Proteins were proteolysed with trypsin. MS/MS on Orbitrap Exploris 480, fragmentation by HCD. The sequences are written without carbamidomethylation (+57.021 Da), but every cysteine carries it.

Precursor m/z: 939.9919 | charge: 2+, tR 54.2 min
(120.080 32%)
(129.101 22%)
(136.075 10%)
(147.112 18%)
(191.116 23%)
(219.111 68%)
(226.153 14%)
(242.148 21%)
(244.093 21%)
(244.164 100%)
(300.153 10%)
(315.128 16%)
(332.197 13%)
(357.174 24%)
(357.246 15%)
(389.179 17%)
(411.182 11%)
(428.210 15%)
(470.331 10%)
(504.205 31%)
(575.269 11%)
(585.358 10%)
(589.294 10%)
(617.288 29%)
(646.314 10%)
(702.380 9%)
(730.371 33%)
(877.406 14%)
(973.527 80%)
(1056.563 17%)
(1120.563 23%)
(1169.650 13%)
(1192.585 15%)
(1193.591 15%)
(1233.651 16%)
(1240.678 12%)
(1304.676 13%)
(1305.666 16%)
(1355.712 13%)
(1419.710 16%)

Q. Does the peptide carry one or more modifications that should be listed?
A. Yes - oxidation on M8.

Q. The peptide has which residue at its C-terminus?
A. It is lysine (K).

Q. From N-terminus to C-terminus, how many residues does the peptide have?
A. The peptide has 16 residues.

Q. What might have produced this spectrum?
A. FAIQDALM[Oxidation]PYQDLLPK
Estimated confidence: firm

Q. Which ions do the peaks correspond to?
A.
* 244.16 = y2
* 973.53 = y8
* 219.11 = b2
* 730.37 = int PYQDLL
* 120.08 = imm F
* 504.21 = int PYQD
* 617.29 = int PYQDL
* 357.17 = int IQD
* 1120.56 = y9
* 191.12 = a2
* 129.10 = y1-18
* 242.15 = int IQ
* 244.09 = int QD
* 147.11 = y1
* 1056.56 = y9-64
* 389.18 = int PYQ
* 315.13 = int QDA
* 1233.65 = y10
* 1419.71 = y12
* 428.21 = int AIQD
* 357.25 = y3
* 226.15 = y2-18
* 1355.71 = y12-64
* 1169.65 = y10-64
* 332.20 = b3
* 1304.68 = y11
* 1240.68 = y11-64
* 646.31 = b6
* 585.36 = y5
* 300.15 = int DAL
* 470.33 = y4
* 136.08 = imm Y

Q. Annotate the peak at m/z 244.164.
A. The identity of the m/z 244.164 peak is y2: the last 2 residues (PK), charge 1+.

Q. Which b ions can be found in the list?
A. b2, b3 and b6.